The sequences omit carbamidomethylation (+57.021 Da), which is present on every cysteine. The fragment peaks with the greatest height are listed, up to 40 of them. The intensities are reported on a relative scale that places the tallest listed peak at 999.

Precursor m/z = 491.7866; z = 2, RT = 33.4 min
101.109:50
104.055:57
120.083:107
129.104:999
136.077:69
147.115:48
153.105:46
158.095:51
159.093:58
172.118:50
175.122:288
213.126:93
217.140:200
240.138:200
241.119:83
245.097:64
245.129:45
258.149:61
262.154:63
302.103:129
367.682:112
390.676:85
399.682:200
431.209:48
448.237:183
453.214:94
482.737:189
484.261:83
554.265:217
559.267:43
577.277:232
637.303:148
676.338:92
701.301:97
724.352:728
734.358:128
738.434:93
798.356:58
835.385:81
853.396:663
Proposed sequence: MINVQHLK
Certainty: 85%
Also possible: anything else 15%
Formula: C43H75N13O11S
Calculated mass: 981.5430 Da
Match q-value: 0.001
Neutral mass: 981.559 Da
Order not fixed by the main ion series: M1-I2, N3-L7
Fragment annotation: 104.055 (imm. M) | 147.115 (y1) | 217.140 (a2) | 245.129 (b2) | 738.434 (y6)

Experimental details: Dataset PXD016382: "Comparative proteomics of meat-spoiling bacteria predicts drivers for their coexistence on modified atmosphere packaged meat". Experimental condition: material: bacterial cells; medium: meat simulation medium; time: exponential growth phase. Protease used: trypsin. These are HCD spectra acquired on Q Exactive HF-X.